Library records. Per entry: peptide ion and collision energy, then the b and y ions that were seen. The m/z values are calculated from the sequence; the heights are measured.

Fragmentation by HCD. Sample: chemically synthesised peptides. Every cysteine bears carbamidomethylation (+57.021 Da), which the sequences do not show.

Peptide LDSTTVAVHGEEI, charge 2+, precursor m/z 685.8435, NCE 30
(132.102,18) <y1>
(229.118,100) <b2>
(261.145,4) <y2>
(316.150,18) <b3>
(417.198,5) <b4>
(518.246,4) <b5>
(555.775,4) <b11++>
(584.267,83) <y5>
(617.314,6) <b6>
(683.336,26) <y6>
(754.373,73) <y7>
(853.441,54) <y8>
(924.479,5) <b9>
(954.489,64) <y9>
(1055.537,24) <y10>
(1142.569,55) <y11>
(1239.585,15) <b12>
(1257.596,24) <y12>

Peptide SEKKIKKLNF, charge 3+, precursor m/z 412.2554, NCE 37
(166.086,100) <y1>
(217.082,34) <b2>
(280.129,12) <y2>
(293.682,4) <b5++>
(345.177,7) <b3>
(357.729,2) <b6++>
(393.213,3) <y3>
(421.777,12) <b7++>
(445.795,6) <y7++>
(473.272,15) <b4>
(478.319,41) <b8++>
(509.842,13) <y8++>
(521.308,22) <y4>
(535.340,6) <b9++>
(574.364,3) <y9++>
(586.356,23) <b5>
(649.403,22) <y5>
(714.451,6) <b6>
(762.487,14) <y6>
(842.546,4) <b7>
(890.582,12) <y7>
(955.630,4) <b8>

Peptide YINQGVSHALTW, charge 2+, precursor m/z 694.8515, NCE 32
(205.097,74) <y1>
(277.155,47) <b2>
(306.145,100) <y2>
(391.198,36) <b3>
(450.222,11) <b8++>
(485.741,8) <b9++>
(490.266,12) <y4>
(576.278,6) <b5>
(627.325,15) <y5>
(675.346,7) <b6>
(714.357,22) <y6>
(870.447,34) <y8>
(899.437,16) <b8>
(970.474,39) <b9>
(998.505,7) <y9>
(1083.558,40) <b10>
(1112.548,51) <y10>
(1184.606,6) <b11>

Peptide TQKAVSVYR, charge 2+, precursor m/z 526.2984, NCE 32
(175.119,17) <y1>
(230.114,47) <b2>
(338.182,6) <y2>
(358.208,5) <b3>
(411.745,33) <y7++>
(429.246,15) <b4>
(437.251,3) <y3>
(475.775,5) <y8++>
(524.283,35) <y4>
(528.314,5) <b5>
(623.351,52) <y5>
(694.388,100) <y6>
(822.483,86) <y7>

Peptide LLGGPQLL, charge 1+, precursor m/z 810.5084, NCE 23
(341.218,1) <b4>
(438.271,2) <b5>
(470.297,38) <y4>
(527.319,17) <y5>
(566.330,44) <b6>
(584.340,45) <y6>
(679.414,100) <b7>
(697.424,6) <y7>